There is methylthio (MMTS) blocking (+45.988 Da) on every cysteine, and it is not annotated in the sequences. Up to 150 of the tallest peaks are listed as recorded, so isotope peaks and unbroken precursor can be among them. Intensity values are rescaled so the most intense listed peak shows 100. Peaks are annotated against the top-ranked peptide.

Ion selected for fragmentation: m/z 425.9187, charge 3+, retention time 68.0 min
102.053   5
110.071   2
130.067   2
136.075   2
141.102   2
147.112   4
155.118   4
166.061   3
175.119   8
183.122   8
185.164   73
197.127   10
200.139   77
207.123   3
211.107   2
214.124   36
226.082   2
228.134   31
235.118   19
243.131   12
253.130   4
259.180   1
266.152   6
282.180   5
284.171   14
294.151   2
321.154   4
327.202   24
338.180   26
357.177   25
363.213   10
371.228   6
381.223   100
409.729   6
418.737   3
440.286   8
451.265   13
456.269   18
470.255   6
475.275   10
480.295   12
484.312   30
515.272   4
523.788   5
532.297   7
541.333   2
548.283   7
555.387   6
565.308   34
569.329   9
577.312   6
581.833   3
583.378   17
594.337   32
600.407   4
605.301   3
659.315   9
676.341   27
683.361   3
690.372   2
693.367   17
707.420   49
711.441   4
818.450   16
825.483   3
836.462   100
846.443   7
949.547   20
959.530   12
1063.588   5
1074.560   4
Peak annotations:
- y1, 147.112
- y2, 284.171
- y3, 381.223
- y4, 480.295
- y5, 594.337
- y6, 707.420
- y7, 836.462
- y7^2, 418.737
- y8, 949.547
- y8^2, 475.275
- y9, 1063.588
- y9^2, 532.297
- y10^2, 581.833
- b3, 327.202
- b4, 440.286
- b5, 569.329
- y3-H2O, 363.213
- y5-NH3, 577.312
- y7-H2O, 818.450
- y7-H2O^2, 409.729
- y9-NH3^2, 523.788
- a2, 185.164
- a5, 541.333
- internal VP, 197.127
- internal NI-CO, 200.139
- internal PH-CO, 207.123
- internal NI, 228.134
- internal PH, 235.118
- internal NIE, 357.177
- imm. H, 110.071
Likeliest peptide: IVNIEINVPHK, 99%
PTMs: none
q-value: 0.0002
Precursor neutral mass: 1274.734 Da
Order not shown by the fragments: none

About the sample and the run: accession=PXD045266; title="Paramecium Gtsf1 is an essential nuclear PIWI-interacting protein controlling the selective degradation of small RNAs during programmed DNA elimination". The sample derives from Paramecium triaurelia. Conditions of this sample: strain: 51; material: whole cells; time: about 1.5 h before onset of autogamy; extract: anti-FLAG immunoprecipitation. Digestion was done with trypsin. Note that the instrument was LTQ Orbitrap Elite.